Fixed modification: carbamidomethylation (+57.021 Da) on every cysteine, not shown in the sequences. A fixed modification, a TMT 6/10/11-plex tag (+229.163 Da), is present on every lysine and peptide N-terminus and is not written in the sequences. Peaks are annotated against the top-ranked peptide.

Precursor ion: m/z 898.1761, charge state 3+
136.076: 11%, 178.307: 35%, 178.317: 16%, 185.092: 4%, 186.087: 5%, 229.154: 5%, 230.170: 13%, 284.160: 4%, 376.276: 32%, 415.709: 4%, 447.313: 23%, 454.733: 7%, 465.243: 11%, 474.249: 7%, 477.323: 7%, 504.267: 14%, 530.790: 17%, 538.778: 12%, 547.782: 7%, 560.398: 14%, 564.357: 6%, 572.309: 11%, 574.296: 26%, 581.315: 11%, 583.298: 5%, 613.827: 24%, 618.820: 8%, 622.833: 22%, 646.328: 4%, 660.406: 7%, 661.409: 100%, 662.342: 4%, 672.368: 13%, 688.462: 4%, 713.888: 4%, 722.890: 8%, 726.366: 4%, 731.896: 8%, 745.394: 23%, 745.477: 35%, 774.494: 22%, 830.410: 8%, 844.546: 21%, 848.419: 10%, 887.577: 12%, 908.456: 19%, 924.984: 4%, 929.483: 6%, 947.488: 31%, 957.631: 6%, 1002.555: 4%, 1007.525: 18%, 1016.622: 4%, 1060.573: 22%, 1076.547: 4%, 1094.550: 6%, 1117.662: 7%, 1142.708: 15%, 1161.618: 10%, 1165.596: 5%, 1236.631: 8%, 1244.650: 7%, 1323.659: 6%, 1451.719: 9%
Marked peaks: 376.276 [y1] | 447.313 [y2] | 560.398 [y3] | 688.462 [y4] | 745.477 [y5] | 844.546 [y6] | 957.631 [y7] | 1142.708 [y9] | 646.328 [b4] | 745.394 [b5] | 908.456 [b6] | 1007.525 [b7] | 1094.550 [b8] | 1165.596 [b9] | 1236.631 [b10] | 1323.659 [b11] | 1451.719 [b13] | 1076.547 [b8-H2O] | 136.076 [Y immonium] | 230.170 [whole tag]
ID: EGETVYVSAASGAVGQLVGQLAK - 90%
Formula: C113[13C]8H200N28[15N]2O38
Calculated monoisotopic mass: 2691.4849 Da
Precursor mass error: +8.0 ppm
Share of listed intensity explained: 33%
Backbone bonds with an ion: 17 of 22
Protein's organism: Arabidopsis thaliana
Measured neutral mass: 2691.506 Da
Further peaks fit a co-eluting peptide: IDTDSSVLTTVTLTEILPSTK (3+, m/z 898.18): 477.323 [y2] | 564.357 [y3] | 661.409 [y4] | 774.494 [y5] | 848.419 [b6] | 887.577 [y6] | 947.488 [b7] | 1016.622 [y7] | 1060.573 [b8] | 1117.662 [y8] | 1161.618 [b9]

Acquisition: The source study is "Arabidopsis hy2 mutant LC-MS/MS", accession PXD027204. The sample material stems from Arabidopsis thaliana. Recorded for this sample: strain: Col-4; material: seedlings; genotype: wild type; medium: half-strength Murashige and Skoog, 1% sucrose, agar; fraction: 5. Peptides were generated by digestion with trypsin. The spectra come from Orbitrap Fusion Lumos, and fragmentation was by HCD.